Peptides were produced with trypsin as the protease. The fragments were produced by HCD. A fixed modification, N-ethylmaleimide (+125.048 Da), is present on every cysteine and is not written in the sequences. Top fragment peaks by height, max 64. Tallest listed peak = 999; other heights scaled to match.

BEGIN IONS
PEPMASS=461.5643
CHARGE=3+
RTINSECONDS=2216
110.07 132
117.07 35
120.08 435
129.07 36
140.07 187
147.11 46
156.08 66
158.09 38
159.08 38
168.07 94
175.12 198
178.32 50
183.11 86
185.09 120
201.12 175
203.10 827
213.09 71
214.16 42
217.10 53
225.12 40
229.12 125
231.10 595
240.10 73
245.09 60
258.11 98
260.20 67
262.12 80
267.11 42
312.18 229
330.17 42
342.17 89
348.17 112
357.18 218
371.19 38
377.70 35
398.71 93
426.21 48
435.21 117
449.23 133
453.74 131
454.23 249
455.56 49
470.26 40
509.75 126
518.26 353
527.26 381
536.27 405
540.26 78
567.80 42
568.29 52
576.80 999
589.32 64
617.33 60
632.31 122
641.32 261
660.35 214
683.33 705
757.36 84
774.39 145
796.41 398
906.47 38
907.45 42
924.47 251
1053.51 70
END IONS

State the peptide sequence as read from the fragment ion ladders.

Since the precursor at m/z 461.5643 has charge 3+, its neutral mass is 1381.671 Da.

y-ion series, C-terminus onward, starting at 19.018 (water plus a proton):
y1 175.12: +156.10 = R
y2 312.18: +137.06 = H
y3 449.23: +137.05 = H
y4 536.27: +87.04 = S
y5 683.33: +147.06 = F
y6 796.41: +113.08 = L/I
y7 924.47: +128.06 = Q
y8 1053.51: +129.04 = E
MH+ - last y ion: 329.17 = a gap (residues unknown)

Start at 1.007 (a proton) and follow the b series from the N-terminus:
b2 231.10: +230.09 = possibly E + T, or M + V
b3 330.17: +99.07 = V

These singly charged ions give only part of the sequence: <230.09>VEQLFSHHR. I and L are not distinguished.

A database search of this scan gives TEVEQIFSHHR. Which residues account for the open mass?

Gap 230.09 -> TE (230.090)
Total: 1381.674 Da calculated, 1381.671 Da from the precursor.

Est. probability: 99%
Assigned peaks: H immonium (110.07), F immonium (120.08), y1-NH3 (158.09), y1 (175.12), EV-CO internal (201.12), a2 (203.10), b2-H2O (213.09), y3++ (225.12), EV internal (229.12), b2 (231.10), EQ-H2O internal (240.10), EQ internal (258.11), y2 (312.18), b3 (330.17), y5++ (342.17), VEQ internal (357.18), EQI internal (371.19), y6++ (398.71), y3 (449.23), y7-H2O++ (453.74), y7-NH3++ (454.23), parent-H2O+++ (455.56), VEQI internal (470.26), y4-H2O (518.26), y8++ (527.26), y4 (536.27), y9-H2O++ (567.80), y9-NH3++ (568.29), y9++ (576.80), y10-H2O++ (632.31), y10++ (641.32), y5 (683.33), y6 (796.41), y7-H2O (906.47), y7-NH3 (907.45), y7 (924.47), y8 (1053.51)